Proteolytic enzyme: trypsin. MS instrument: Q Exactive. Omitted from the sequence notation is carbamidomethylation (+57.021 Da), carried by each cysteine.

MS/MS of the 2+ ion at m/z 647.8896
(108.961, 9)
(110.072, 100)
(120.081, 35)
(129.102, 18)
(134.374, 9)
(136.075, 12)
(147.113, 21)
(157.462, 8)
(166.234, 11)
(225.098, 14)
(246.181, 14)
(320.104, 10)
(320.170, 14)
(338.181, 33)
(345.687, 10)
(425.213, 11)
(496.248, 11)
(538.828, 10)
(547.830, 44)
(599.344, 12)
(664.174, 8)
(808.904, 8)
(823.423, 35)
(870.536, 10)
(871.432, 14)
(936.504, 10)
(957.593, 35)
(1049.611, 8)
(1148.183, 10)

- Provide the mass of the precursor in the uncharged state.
  1293.765 Da, the result of (m/z minus 1.00728) times 2.

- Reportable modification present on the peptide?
  No, none.

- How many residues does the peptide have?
  12 residues long.

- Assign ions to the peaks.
  147.113 -> y1+; 246.181 -> y2+; 957.593 -> y9+; 547.830 -> y10++; 338.181 -> b3+; 425.213 -> b4+; 496.248 -> b5+; 823.423 -> b8+; 936.504 -> b9+; 1049.611 -> b10+; 129.102 -> y1-H2O+; 538.828 -> y10-H2O++; 320.170 -> b3-H2O+; 225.098 -> HS internal; 110.072 -> imm. H

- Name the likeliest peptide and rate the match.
  SLHSAVVEIIVK
ID confidence: very strong
Other possibilities: none close

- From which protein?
  Fe-S cluster assembly protein SufB (BKP66_09530, A0A9Q5JS84), residues 240 to 251 (shared; other genes: 1).